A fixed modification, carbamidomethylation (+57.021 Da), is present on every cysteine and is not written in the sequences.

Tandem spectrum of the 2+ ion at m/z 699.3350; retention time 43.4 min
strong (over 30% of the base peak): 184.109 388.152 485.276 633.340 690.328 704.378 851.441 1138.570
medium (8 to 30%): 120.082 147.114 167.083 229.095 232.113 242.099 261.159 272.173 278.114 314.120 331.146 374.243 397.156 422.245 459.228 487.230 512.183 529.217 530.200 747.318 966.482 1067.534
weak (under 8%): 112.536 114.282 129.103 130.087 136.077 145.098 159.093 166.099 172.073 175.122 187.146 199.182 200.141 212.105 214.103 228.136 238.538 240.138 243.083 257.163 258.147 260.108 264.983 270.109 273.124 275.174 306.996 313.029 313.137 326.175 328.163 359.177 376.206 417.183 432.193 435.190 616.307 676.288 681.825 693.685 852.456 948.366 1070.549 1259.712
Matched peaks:
147.114 → y1
275.174 → y2
422.245 → y3
633.340 → y5
704.378 → y6
851.441 → y7
966.482 → y8
1067.534 → y9
1138.570 → y10
260.108 → b2
331.146 → b3
432.193 → b4
129.103 → y1-18
130.087 → y1-17
257.163 → y2-18
258.147 → y2-17
616.307 → y5-17
242.099 → b2-18
243.083 → b2-17
313.137 → b3-18
314.120 → b3-17
529.217 → b5-18
530.200 → b5-17
676.288 → b6-18
747.318 → b7-18
232.113 → a2
690.328 → precursor-18^2+
184.109 → int PN-28
212.105 → int PN
359.177 → int PNF
435.190 → int ATDF
487.230 → int PNFQ
120.082 → imm F
Rank 1: QMATDFAPNFQK - almost certain
PTMs: none | Calculated mass: 1396.6445 Da | Backbone bonds with an ion: 9 of 11 | Species: Homo sapiens | Order taken from the database: Q1-M2, P8-N9

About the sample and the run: Biological source: Homo sapiens. Method used for fragmentation: HCD.